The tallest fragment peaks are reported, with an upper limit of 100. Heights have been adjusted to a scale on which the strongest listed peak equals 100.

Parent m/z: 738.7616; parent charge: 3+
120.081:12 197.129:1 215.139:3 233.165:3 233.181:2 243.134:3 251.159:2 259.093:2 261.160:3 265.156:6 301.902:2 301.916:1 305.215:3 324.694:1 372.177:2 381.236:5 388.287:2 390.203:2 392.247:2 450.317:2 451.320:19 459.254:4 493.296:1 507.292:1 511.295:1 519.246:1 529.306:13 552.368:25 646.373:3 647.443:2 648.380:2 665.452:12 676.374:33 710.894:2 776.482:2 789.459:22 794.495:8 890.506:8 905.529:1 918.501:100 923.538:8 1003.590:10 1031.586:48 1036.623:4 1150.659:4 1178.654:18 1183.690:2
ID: (tmtpro)-SHFIEIFLEELTK(tmtpro)
Probability correct: 0.99
Modifications: a TMTpro tag on the N-terminus and a TMTpro tag on K13; Chemical formula: C92[13C]14H166N18[15N]4O28; Calculated mass: 2213.2593 Da; Precursor mass error: +1.7 ppm; Bond coverage: 12 of 12; Precursor neutral mass: 2213.263 Da; Residues whose order the peaks leave open: none
Peak assignments:
* 451.32 = y1
* 552.37 = y2
* 665.45 = y3
* 794.50 = y4
* 923.54 = y5
* 1036.62 = y6
* 1183.69 = y7
* 392.25 = b1
* 529.31 = b2
* 265.16 = b2++
* 676.37 = b3
* 789.46 = b4
* 918.50 = b5
* 1031.59 = b6
* 1178.65 = b7
* 646.37 = b8++
* 710.89 = b9++
* 647.44 = y3-H2O
* 776.48 = y4-H2O
* 905.53 = y5-H2O
* 511.30 = b2-H2O
* 507.29 = b6-H2O++
* 648.38 = a3
* 890.51 = a5
* 1003.59 = a6
* 1150.66 = a7
* 197.13 = int(LT-H2O)
* 215.14 = int(LT)
* 233.17 = int(FI-CO)
* 243.13 = int(IE)
* 259.09 = int(EE)
* 261.16 = int(FI)
* 372.18 = int(LEE)
* 390.20 = int(FIE)
* 519.25 = int(FLEE)
* 120.08 = immonium F
* 305.22 = intact tag

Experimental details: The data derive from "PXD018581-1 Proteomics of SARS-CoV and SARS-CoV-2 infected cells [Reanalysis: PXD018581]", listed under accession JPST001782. The proteins had been digested by trypsin. The spectra were recorded on Q Exactive HF-X.